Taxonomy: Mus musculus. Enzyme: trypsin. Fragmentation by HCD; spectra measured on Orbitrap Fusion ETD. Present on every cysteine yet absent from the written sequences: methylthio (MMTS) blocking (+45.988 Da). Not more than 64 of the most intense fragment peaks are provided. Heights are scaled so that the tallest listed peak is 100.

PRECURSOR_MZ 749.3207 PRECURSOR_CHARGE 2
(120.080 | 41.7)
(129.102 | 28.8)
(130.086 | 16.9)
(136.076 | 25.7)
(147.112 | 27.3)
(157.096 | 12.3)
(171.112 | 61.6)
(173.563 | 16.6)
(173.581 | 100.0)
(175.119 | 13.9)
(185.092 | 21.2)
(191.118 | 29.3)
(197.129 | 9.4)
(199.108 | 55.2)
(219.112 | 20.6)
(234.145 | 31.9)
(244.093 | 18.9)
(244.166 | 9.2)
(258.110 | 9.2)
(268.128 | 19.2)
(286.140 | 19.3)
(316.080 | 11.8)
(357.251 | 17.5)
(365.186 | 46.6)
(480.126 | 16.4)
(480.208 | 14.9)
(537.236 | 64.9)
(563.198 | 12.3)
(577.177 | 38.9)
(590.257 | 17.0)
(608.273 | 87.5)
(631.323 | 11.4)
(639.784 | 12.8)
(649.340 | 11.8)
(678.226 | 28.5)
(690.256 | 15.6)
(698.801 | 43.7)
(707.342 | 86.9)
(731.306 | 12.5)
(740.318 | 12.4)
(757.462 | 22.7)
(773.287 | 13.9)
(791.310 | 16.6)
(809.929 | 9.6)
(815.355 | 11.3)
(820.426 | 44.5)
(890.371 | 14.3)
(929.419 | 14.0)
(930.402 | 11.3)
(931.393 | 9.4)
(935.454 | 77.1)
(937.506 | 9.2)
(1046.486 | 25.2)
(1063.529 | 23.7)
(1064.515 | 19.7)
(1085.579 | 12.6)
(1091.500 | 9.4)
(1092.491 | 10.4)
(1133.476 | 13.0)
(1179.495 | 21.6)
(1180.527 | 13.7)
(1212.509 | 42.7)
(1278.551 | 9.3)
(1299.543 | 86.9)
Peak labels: y1 +K at 147.112; y2 +S at 234.145; y3 +M at 365.186; y4 +D at 480.208; y5 +G at 537.236; y6 +A at 608.273; y7 +V at 707.342; y8 +I at 820.426; y9 +D at 935.454; y11 +CQ at 1212.509; y12 +S at 1299.543; y13²⁺ +P at 698.801; b2 +TP at 199.108; b3 +S at 286.140; b5 +CQ at 563.198; b6 +D at 678.226; b7 +I at 791.310; b8 +V at 890.371; b11 +AGD at 1133.476; y1-H2O at 129.102; y1-NH3 at 130.086; y6-H2O at 590.257; y10-NH3 at 1046.486; b3-H2O at 268.128; a2 at 171.112; prec-H2O²⁺ at 740.318; int PS-CO at 157.096; int PS at 185.092; int QD at 244.093; int SCQD at 480.126; int PSCQD at 577.177
Hits:
#1 TPSCQDIVAGDMSK (0.99)
Chemical formula: C59H100N16O23S3; Mass error: -2.7 ppm; Intensity explained: 65%; Backbone bonds with an ion: 12 of 13; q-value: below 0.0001; From protein: Lymphocyte-specific protein 1 (Lsp1, P19973); Organism: Mus musculus; Precursor neutral mass: 1496.627 Da; Order taken from the database: C4-Q5